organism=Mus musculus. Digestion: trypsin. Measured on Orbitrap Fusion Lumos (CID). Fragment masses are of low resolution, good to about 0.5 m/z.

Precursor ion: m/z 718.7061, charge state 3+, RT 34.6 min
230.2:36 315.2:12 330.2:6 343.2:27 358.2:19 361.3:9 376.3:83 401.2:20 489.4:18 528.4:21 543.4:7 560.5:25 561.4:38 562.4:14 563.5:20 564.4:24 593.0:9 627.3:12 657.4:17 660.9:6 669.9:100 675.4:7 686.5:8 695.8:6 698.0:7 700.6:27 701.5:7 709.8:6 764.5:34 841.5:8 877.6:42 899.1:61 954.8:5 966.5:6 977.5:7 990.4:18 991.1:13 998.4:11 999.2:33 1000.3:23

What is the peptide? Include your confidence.
1. (+229.16)-QPQEEEEAK(+229.16)PEPER (99%)

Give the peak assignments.
y13²⁺ 899.1
b11²⁺ 877.6
b9²⁺ 764.5
y7²⁺ 528.4
y3 401.2
b1 358.2
b13²⁺ 990.4
y9²⁺ 657.4
y5 627.3
y8²⁺ 593.0
b5 841.5
a1 330.2
y6-H2O 966.5